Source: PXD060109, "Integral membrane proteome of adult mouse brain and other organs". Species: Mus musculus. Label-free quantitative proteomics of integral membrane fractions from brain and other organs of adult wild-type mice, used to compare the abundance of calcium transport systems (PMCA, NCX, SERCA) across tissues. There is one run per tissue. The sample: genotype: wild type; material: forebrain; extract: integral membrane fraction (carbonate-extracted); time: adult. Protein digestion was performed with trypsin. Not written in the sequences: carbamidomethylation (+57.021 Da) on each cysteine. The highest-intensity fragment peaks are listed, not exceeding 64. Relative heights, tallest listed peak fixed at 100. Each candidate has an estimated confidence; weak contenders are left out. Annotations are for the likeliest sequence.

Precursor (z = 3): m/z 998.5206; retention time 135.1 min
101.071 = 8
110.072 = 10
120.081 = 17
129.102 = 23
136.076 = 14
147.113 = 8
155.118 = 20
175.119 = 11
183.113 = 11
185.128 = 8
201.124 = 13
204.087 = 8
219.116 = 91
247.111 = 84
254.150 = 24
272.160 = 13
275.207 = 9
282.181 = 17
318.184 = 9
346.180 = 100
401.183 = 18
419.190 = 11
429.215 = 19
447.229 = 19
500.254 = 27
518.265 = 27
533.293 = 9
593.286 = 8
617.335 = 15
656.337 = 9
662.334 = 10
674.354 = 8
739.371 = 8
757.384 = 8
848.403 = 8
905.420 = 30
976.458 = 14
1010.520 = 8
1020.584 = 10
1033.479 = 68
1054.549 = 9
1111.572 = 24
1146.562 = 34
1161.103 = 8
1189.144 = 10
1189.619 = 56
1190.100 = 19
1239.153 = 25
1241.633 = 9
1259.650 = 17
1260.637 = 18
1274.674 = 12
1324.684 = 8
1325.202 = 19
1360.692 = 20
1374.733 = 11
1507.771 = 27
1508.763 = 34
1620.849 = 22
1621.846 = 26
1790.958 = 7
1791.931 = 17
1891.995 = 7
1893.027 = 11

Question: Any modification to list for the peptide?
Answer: Yes, the peptide carries oxidation on M1.

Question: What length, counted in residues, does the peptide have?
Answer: 29 residues.

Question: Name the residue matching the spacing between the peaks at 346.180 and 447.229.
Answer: Delta = 101.049; match: threonine (T) (residue mass 101.048).

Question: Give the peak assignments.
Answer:
y1 +K	147.113
y2 +K	275.207
y4 +EE	533.293
y5 +E	662.334
y7 +GE	848.403
y8 +G	905.420
y9 +A	976.458
y10 +G	1033.479
y11 +L	1146.562
y12 +L	1259.650
y13 +T	1360.692
y14 +F	1507.771
y15 +I	1620.849
y17 +GI	1790.958
y18 +T	1891.995
y26 2+	1324.684
b2 +M(ox)V	247.111
b3 +V	346.180
b4 +T	447.229
b5 +A	518.265
b6 +V	617.335
b7 +G	674.354
b13	1260.637
y1-H2O	129.102
y12-H2O	1241.633
b2-CH4SO	183.113
b3-CH4SO	282.181
b4-H2O	429.215
b5-H2O	500.254
b7-H2O	656.337
a2	219.116
a3	318.184
internal VT	201.124
internal VTA-H2O	254.150
internal VTA	272.160
imm. Q	101.071
imm. F	120.081
y14 iso1	1508.763
y15 iso1	1621.846

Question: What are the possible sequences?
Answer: M(ox)VVTAVGVNSQTGIIFTLLGAGGEEEEKK (confident, 99%)

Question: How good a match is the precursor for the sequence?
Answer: The theoretical value, m/z 998.5215, yields a relative error of -0.9 ppm.